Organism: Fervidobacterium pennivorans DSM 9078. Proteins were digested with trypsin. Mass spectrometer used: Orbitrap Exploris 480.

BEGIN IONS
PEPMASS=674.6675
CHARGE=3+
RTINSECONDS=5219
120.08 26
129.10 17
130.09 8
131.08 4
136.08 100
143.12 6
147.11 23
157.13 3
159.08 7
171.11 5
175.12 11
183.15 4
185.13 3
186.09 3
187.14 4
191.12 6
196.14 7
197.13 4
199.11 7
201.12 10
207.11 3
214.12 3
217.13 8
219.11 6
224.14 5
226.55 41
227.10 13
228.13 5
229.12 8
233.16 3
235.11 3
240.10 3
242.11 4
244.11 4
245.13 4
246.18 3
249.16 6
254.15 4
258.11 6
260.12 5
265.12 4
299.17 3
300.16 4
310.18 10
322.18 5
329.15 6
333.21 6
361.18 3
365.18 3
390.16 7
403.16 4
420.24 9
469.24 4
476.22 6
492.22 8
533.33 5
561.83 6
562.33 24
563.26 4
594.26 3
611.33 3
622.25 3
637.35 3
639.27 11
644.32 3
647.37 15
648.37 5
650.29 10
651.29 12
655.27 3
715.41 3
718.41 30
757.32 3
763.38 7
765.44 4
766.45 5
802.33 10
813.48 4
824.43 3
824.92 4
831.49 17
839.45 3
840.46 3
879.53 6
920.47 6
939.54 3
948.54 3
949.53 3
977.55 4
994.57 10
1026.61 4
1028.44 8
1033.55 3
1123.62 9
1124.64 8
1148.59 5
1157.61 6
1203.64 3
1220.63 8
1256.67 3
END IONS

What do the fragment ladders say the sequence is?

Neutral precursor mass: 2020.981 Da, from m/z 674.6675 at charge 3+.

From the C-terminus, the y series, with water plus one proton (19.018) as its origin:
y1 147.11: +128.09 = K
y2 246.18: +99.07 = V
y3 333.21: +87.03 = S
y4 420.24: +87.03 = S
y5 533.33: +113.09 = L/I
y6 647.37: +114.04 = N
y7 718.41: +71.04 = A
y8 831.49: +113.08 = L/I
y9 994.57: +163.08 = Y
y10 1123.62: +129.05 = E
Remainder from the last y ion to MH+: 898.37 = an unresolved gap

b ions: N-terminus first, starting mass one proton (1.007):
b2 219.11: +218.10 = a gap that could be A + F
b4 476.22: +257.11 = a gap that could be A + W, or E + Q
b5 639.27: +163.05 = Y
b6 802.33: +163.06 = Y
b8 1028.44: +226.11 = a gap that could be E + P

b 802.33 plus y 1123.62 differs from the neutral mass plus two protons by 97.05 = P

What the steps support is <gap 218.10><gap 257.11>YYPEYLANLSSVK; they leave the rest open. Leu and Ile weigh the same, so both are written L.

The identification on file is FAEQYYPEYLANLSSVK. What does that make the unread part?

FA accounts for the 218.10 gap (calc. 218.106).
EQ accounts for the 257.11 gap (calc. 257.101).
Whole peptide: calculated 2020.978 Da, measured 2020.981.

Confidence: 99%
Labelled peaks: 120.08 immonium F, 129.10 y1-H2O, 130.09 y1-NH3, 136.08 immonium Y, 147.11 y1, 157.13 int(LA-CO), 185.13 int(LA), 186.09 int(AN), 191.12 a2, 199.11 int(PE-CO), 201.12 int(LS), 219.11 b2, 227.10 int(PE), 228.13 int(NL), 240.10 int(EQ-H2O), 246.18 y2, 258.11 int(EQ), 299.17 int(LAN), 329.15 int(AEQ), 333.21 y3, 390.16 int(YPE), 420.24 y4, 476.22 b4, 533.33 y5, 622.25 b5-NH3, 639.27 b5, 647.37 y6, 718.41 y7, 802.33 b6, 813.48 y8-H2O, 831.49 y8, 994.57 y9, 1028.44 b8, 1123.62 y10, 1203.64 y11-NH3, 1220.63 y11
Likely also present: TGTIFITHDLGVISAMADR [z=3] - 159.08 b2, 175.12 y1, 260.12 b3, 361.18 y3, 650.29 y6, 763.38 y7